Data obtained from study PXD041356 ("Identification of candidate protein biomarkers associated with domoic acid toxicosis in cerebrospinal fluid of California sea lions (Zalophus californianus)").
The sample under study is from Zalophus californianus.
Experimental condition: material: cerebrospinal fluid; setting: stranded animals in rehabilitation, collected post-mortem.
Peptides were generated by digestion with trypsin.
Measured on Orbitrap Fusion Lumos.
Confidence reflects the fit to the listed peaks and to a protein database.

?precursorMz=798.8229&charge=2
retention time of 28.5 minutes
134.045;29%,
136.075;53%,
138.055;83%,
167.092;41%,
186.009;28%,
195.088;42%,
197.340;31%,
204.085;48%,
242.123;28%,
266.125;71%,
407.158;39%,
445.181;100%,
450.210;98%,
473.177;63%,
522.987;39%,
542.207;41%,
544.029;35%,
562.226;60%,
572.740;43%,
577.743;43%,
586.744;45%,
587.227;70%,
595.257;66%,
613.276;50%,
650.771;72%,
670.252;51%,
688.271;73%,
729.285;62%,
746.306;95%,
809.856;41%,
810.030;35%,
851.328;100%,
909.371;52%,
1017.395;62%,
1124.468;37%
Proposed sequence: YDGHNTYPSHQYD
ID confidence: confident
Formula: C70H89N19O25
Theoretical neutral mass: 1595.6277 Da
Precursor error: +2.2 ppm
Matched intensity: 73%
Cleavages seen: 8 of 12
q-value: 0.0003
Measured neutral mass: 1595.631 Da
Annotation:
- a4, 445.181
- b7, 851.328
- internal PSHQ, 450.210
- y6, 746.306
- b6, 688.271
- b11++, 650.771
- internal HQ, 266.125
- b5, 587.227
- b4, 473.177
- b9-H2O, 1017.395
- y6-NH3, 729.285
- y4, 562.226
- Y immonium, 136.075
- y7, 909.371
- b6-H2O, 670.252
- internal PSHQY, 613.276
- b10++, 586.744
- b10-H2O++, 577.743
- internal GH, 195.088
- internal GH-CO, 167.092
- y3-H2O, 407.158
- y9, 1124.468
- y1, 134.045